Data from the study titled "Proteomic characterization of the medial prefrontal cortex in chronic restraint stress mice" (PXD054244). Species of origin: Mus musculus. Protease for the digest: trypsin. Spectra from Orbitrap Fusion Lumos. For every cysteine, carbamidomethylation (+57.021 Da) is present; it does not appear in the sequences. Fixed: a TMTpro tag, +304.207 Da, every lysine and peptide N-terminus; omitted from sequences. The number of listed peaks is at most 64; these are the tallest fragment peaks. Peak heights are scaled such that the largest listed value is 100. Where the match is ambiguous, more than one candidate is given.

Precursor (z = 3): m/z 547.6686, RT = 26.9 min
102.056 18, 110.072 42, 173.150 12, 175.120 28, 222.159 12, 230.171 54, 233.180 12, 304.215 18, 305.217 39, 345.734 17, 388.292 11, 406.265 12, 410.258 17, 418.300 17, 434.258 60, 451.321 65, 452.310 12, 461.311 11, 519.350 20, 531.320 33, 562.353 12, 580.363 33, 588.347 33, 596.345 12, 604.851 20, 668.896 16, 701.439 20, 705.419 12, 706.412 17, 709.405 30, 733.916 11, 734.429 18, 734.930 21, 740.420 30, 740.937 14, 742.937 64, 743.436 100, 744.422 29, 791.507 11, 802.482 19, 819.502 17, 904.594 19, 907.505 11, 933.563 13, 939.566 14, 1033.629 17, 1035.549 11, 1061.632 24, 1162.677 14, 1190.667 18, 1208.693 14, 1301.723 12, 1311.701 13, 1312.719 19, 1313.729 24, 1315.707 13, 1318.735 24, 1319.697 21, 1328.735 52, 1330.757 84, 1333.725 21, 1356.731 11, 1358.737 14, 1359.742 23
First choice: RGSLTLEEK
Certainty: 98%
Calculated monoisotopic mass: 1639.9754 Da
Precursor error: +5.2 ppm
Explained intensity: 28%
Cleavages seen: 5 of 8
From protein: SCY1-like protein 2 (Scyl2, Q8CFE4)
Location: 675-683
Measured neutral mass: 1639.984 Da
Peak identities: 102.056 -> Imm-E, 305.217 -> cleaved tag, 410.258 -> b5²⁺, 451.321 -> y1, 461.311 -> b1, 531.320 -> b7²⁺, 562.353 -> y2-H2O, 580.363 -> y2, 588.347 -> b3-NH3, 701.439 -> b4-NH3, 709.405 -> y3, 791.507 -> a5, 802.482 -> b5-NH3, 819.502 -> b5, 1033.629 -> a7, 1061.632 -> b7, 1162.677 -> y8-H2O, 1190.667 -> b8